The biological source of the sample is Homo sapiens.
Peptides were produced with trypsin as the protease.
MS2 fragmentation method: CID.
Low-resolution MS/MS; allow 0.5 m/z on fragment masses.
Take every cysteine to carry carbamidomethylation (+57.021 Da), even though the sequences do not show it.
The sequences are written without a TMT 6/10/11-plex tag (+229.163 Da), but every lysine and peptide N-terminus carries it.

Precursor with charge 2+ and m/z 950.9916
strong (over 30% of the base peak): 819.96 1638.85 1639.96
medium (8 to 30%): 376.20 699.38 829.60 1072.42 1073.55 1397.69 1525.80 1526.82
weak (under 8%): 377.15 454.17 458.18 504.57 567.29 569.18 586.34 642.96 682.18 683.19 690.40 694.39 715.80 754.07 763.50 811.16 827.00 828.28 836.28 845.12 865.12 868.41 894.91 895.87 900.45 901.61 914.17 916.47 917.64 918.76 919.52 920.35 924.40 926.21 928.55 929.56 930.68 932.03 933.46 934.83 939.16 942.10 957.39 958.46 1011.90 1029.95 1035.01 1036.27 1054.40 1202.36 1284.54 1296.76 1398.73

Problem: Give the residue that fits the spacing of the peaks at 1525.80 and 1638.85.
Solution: The gap amounts to 113.05; the matching residue is leucine or isoleucine (L/I) at residue mass 113.08.

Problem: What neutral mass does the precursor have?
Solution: 1899.969 Da, the result of (m/z minus 1.00728) times 2.

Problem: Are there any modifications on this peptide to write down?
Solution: No, there is none to report.

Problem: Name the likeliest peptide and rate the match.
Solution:
- EVQLEEDPDLQLPF, 99%

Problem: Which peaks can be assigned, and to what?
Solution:
  376.20 y3
  377.15 y3 13C
  569.18 b3-NH3
  586.34 b3
  699.38 b4
  828.28 b5
  829.60 y7
  942.10 p-H2O 2+
  957.39 b6
  958.46 b6 13C
  1072.42 b7
  1202.36 y10
  1284.54 b9
  1397.69 b10
  1398.73 b10 13C
  1525.80 b11
  1526.82 b11 13C
  1638.85 b12
  1639.96 b12 13C